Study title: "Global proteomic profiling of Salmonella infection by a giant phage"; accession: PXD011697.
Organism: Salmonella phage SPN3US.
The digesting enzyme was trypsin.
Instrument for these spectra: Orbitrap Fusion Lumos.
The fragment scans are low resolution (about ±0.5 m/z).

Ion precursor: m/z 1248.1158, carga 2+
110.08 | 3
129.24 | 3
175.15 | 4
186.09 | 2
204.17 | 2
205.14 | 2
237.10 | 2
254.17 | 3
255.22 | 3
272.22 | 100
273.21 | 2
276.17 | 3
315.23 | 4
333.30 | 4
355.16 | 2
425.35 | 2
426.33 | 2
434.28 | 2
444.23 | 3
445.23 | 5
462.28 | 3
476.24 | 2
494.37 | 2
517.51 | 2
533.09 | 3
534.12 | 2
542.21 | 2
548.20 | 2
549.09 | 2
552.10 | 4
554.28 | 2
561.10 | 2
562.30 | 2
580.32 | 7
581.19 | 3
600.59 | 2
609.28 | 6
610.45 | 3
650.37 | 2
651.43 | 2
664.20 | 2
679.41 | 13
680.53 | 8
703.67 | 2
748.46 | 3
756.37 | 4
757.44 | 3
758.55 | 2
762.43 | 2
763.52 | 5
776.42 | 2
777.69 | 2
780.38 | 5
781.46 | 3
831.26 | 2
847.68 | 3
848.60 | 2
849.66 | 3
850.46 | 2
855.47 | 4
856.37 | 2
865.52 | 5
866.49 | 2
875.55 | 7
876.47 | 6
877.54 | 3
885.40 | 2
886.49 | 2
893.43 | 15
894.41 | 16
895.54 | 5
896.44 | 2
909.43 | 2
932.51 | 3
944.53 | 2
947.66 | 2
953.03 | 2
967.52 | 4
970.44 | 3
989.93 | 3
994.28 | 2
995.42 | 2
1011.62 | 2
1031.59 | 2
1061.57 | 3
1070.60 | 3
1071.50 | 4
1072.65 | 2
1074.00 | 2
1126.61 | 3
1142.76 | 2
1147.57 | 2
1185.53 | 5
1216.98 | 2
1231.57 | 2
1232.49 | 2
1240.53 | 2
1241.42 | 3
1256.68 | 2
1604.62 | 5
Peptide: GKEQHVTIPAHQVNAEFFEEGK (99%)
Calculated monoisotopic mass: 2494.2241 Da
Share of listed intensity explained: 25%
Cleavages seen: 12 of 21
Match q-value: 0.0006
Fragment matches:
| m/z | ion |
|---|---|
| 893.43 | b8 |
| 679.41 | b6 |
| 875.55 | b8-H2O |
| 580.32 | b5 |
| 609.28 | y5 |
| 865.52 | a8 |
| 763.52 | b7-NH3 |
| 445.23 | y4-NH3 |
| 780.38 | b7 |
| 333.30 | y3 |
| 756.37 | y6 |
| 1061.57 | b10 |
| 581.19 | b5 iso1 |
| 462.28 | y4 |
| 110.08 | Imm-H |
| 1070.60 | y9 |
| 610.45 | y5 iso1 |
| 444.23 | y4-H2O |
| 885.40 | y7 |
| 204.17 | y2 |
| 425.35 | b4-H2O |
| 762.43 | b7-H2O |
| 886.49 | y7 iso1 |